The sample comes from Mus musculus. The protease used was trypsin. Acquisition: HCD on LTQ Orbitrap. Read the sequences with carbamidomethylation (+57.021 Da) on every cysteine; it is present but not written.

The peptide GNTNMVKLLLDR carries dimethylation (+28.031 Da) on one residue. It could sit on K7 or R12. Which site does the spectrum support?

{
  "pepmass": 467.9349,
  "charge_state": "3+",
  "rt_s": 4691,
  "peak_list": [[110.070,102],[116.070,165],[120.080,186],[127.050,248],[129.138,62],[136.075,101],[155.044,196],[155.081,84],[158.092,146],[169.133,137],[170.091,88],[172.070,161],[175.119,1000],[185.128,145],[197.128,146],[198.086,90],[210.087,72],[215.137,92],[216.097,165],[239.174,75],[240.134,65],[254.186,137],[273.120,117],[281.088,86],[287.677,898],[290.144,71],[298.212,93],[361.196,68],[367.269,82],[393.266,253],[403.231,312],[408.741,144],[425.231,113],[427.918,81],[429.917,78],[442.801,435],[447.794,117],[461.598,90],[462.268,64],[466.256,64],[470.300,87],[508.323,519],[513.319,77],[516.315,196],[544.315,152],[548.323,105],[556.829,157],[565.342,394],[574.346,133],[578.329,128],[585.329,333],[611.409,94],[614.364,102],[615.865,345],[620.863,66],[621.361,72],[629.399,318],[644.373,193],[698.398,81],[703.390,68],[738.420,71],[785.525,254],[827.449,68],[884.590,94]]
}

Ion(s) y1 at 175.119, y3 at 403.231 and y5 at 629.399: match for K7, no match for R12. The site turns out to be K7: GNTNMVK[Dimethyl]LLLDR.

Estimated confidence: strong
Marked peaks: 155.044 b2-NH3 | 158.092 y1-NH3 | 172.070 b2 | 175.119 y1 | 198.086 int NT-H2O | 216.097 int NT | 273.120 b3 | 290.144 y2 | 393.266 y6++ | 403.231 y3 | 442.801 y7++ | 508.323 y8++ | 516.315 y4 | 556.829 b10++ | 565.342 y9++ | 615.865 y10++ | 629.399 y5 | 785.525 y6 | 884.590 y7